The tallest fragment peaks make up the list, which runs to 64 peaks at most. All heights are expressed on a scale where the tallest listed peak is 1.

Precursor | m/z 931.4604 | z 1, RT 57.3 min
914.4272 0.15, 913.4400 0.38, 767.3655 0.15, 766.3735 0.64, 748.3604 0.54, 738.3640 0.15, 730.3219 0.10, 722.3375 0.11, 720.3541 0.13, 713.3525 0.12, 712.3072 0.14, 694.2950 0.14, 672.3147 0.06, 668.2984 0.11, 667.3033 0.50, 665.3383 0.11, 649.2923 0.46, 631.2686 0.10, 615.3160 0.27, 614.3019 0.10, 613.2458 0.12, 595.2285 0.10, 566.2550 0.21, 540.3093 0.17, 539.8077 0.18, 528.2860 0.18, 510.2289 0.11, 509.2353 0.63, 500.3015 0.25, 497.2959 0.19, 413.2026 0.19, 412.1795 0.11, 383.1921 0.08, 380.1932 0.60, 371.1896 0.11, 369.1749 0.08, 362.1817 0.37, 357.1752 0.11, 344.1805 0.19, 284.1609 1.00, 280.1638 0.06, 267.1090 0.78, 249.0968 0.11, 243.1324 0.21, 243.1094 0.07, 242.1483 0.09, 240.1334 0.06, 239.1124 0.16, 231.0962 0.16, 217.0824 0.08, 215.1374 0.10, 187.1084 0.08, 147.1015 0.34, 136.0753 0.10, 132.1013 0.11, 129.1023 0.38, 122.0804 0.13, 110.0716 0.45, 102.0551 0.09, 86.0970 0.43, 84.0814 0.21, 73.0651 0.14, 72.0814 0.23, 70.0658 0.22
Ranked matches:
- HEIEGTVF (confidence 90%)
Mass error: +9.0 ppm
Cleavages seen: 6 of 7
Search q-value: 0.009
Protein match: Oxysterol-binding protein-related protein 3 (OSBPL3, Q9H4L5)
Location: 733-740
Precursor neutral mass: 930.453 Da
Peak labels: 267.11 -> b2, 380.19 -> b3, 509.24 -> b4, 566.26 -> b5, 667.30 -> b6, 766.37 -> b7, 649.29 -> b6-H2O, 748.36 -> b7-H2O, 239.11 -> a2, 913.44 -> precursor-H2O, 914.43 -> precursor-NH3, 215.14 -> int EI-CO, 243.13 -> int EI, 72.08 -> imm. V, 86.10 -> imm. L/I, 102.06 -> imm. E, 110.07 -> imm. H

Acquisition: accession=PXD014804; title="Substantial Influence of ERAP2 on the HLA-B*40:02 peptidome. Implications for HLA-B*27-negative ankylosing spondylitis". Derived from Homo sapiens. Experimental condition: strain: HMy2.C1R transfected with HLA-B*40:02; material: B lymphoblastoid cells; extract: HLA class I-bound peptides (W6/32 immunoaffinity, acid elution). The spectra come from peptides that were not subjected to protease digestion. Mass spectrometer: Q Exactive. Fragmentation method: HCD.